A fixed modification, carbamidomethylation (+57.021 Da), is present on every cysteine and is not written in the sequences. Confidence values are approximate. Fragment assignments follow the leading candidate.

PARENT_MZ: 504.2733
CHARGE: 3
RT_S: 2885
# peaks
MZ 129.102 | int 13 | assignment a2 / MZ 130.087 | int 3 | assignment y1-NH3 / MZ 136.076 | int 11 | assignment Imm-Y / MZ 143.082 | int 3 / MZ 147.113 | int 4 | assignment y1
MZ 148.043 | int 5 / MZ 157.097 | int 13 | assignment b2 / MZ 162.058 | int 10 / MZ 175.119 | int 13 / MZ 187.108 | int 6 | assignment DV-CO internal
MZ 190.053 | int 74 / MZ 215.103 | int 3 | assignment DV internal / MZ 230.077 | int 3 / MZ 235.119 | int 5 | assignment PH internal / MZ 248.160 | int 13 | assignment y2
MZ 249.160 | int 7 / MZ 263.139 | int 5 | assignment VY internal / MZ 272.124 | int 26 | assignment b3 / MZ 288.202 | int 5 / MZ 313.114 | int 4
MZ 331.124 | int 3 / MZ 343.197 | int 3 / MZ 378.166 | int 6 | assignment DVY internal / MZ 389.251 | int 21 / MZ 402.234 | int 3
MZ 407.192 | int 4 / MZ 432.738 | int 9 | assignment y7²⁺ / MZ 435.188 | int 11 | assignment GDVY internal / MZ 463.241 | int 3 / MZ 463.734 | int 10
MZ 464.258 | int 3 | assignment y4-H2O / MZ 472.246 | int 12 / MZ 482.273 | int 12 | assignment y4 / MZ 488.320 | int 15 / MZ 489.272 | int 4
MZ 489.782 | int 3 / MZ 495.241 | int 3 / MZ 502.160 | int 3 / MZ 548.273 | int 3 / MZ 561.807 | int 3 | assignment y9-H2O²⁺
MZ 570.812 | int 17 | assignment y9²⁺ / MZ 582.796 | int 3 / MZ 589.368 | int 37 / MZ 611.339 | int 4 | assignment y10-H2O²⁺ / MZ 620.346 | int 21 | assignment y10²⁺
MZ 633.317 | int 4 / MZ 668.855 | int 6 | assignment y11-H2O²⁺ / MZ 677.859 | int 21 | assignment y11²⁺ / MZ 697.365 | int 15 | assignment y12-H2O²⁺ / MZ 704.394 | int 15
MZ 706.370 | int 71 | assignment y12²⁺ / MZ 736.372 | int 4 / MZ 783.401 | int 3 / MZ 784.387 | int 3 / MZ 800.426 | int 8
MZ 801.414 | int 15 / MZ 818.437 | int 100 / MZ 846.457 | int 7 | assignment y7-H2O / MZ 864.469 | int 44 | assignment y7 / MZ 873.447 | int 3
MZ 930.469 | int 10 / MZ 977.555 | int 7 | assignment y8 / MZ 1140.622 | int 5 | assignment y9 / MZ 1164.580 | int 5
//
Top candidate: VGDVYIPREPHTK - 99%
Modified residues: none
Calculated mass: 1509.7940 Da
Error: +2.7 ppm
Matched intensity: 46%
Backbone bonds with an ion: 9 of 12

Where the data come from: The biological source of the sample is Homo sapiens. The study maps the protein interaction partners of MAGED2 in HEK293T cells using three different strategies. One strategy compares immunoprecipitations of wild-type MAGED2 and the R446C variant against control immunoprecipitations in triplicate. The sample: strain: HEK293T; material: cells. Digest: trypsin. Method used for fragmentation: HCD.